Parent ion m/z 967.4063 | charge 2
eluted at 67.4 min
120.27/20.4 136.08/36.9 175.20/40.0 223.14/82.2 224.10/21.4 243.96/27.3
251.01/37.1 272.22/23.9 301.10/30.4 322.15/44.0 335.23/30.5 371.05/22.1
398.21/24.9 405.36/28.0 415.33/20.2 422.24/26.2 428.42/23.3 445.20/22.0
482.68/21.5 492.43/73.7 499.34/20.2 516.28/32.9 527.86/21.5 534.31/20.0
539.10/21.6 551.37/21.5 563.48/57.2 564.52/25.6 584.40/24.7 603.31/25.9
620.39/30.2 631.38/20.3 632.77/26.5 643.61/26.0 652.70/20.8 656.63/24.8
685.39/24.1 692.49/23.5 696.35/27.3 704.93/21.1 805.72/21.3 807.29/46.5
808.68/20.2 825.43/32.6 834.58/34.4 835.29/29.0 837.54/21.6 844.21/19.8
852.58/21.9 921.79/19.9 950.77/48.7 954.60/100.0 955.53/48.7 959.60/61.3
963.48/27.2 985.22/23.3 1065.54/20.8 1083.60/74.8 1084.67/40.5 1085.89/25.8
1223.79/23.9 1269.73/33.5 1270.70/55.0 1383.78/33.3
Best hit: SYGNENWEFDEAGLM[Oxidation]R - 0.99
PTMs: oxidation on M15
Elemental formula: C83H116N22O30S
Precursor error: +1.7 ppm
Share of listed intensity explained: 48%
Backbone bonds with an ion: 12 of 15
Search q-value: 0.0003
Neutral mass: 1932.798 Da
Marked peaks: 120.27: imm(F); 136.08: imm(Y); 175.20: y1+; 223.14: a2+; 251.01: b2+; 322.15: y2+; 405.36: b4-NH3+; 422.24: b4+; 492.43: y4+; 534.31: b5-NH3+; 551.37: b5+; 563.48: y5+; 564.52: y5+ M+1; 692.49: y6+; 807.29: y7+; 834.58: b7-NH3+; 954.60: y8+; 955.53: y8+ M+1; 963.48: b8-NH3+; 1065.54: y9-H2O+; 1083.60: y9+; 1084.67: y9+ M+1; 1269.73: y10+; 1383.78: y11+

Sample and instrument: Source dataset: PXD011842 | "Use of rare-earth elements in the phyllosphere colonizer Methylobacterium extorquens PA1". Sample species: Methylorubrum extorquens PA1. Conditions of this sample: strain: PA1; material: bacterial cells. The digestion used trypsin. The fragmentation method was HCD, and the measurements were made on Orbitrap Fusion. Fragment masses are of low resolution, good to about 0.5 m/z.